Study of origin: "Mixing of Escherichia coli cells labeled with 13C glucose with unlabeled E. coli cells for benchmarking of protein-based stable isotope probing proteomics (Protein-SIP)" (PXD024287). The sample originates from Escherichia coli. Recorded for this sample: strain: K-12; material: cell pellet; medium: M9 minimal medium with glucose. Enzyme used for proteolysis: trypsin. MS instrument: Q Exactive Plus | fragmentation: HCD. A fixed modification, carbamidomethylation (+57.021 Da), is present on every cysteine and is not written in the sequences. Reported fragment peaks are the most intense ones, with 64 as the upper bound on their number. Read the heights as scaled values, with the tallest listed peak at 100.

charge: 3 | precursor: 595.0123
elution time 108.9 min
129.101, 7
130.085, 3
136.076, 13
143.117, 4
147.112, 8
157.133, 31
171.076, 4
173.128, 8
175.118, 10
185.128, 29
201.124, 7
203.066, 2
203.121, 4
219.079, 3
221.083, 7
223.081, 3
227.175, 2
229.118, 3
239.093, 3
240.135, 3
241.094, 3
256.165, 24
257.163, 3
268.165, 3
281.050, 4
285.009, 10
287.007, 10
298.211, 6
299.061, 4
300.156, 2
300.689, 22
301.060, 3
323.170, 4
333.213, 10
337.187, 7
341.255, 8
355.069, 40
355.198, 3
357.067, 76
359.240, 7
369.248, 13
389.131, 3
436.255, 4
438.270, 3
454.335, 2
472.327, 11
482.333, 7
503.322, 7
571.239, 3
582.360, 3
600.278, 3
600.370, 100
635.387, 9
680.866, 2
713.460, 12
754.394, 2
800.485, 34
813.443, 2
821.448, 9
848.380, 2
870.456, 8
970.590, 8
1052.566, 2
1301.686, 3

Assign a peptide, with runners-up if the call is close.
1. ALALLSDEGLSLPGISVK [firm, 99%]

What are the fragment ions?
* 147.112 = y1
* 333.213 = y3
* 503.322 = y5
* 600.370 = y6
* 300.689 = y6 2+
* 713.460 = y7
* 800.485 = y8
* 970.590 = y10
* 1301.686 = y13
* 185.128 = b2
* 256.165 = b3
* 369.248 = b4
* 482.333 = b5
* 813.443 = b8
* 870.456 = b9
* 129.101 = y1-H2O
* 130.085 = y1-NH3
* 582.360 = y6-H2O
* 1052.566 = b11-H2O
* 157.133 = a2
* 341.255 = a4
* 454.335 = a5
* 173.128 = internal LS-CO
* 201.124 = internal LS
* 203.066 = internal SD
* 227.175 = internal LL
* 268.165 = internal LPG
* 298.211 = internal LAL
* 300.156 = internal EGL
* 355.198 = internal SLPG
* 389.131 = internal SDEG
Likely also present: AGGVFTDEAIDAYIALR (3+, m/z 594.64): y1 175.118, y3 359.240, y5 635.387, y7 821.448, b9 848.380